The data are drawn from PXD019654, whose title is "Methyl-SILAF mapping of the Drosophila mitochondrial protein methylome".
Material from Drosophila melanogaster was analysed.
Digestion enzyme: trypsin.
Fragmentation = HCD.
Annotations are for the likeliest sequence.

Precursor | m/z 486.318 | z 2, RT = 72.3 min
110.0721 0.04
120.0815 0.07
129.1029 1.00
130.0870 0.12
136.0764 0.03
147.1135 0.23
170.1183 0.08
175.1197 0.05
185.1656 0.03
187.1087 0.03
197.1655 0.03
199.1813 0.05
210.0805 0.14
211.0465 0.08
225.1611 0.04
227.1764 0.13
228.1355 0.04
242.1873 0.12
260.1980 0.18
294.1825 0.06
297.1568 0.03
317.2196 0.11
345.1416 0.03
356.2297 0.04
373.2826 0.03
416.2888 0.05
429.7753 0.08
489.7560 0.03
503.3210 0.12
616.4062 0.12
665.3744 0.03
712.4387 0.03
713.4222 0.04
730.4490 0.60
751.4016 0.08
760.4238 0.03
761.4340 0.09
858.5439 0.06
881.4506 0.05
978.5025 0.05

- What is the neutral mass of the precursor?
  First m/z − 1.00728, then × 2: 970.621 Da.

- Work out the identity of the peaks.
  147.1135 (y1), 260.1980 (y2), 317.2196 (y3), 416.2888 (y4), 503.3210 (y5), 616.4062 (y6), 730.4490 (y7), 858.5439 (y8), 429.7753 (y8^2), 242.1873 (b2), 356.2297 (b3), 712.4387 (b7), 129.1029 (y1-H2O), 130.0870 (y1-NH3), 713.4222 (y7-NH3), 225.1611 (b2-NH3), 187.1087 (SV internal), 228.1355 (NL internal)

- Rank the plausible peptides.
  LKNLSVGLK 99%

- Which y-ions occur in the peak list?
  y1, y2, y3, y4, y5, y6, y7 and y8.

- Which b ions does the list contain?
  b2, b3 and b7.

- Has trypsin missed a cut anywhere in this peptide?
  1, located after K2.

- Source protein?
  Delta-1-pyrroline-5-carboxylate synthase (P5CS, Q9VNW6), residues 419 to 427.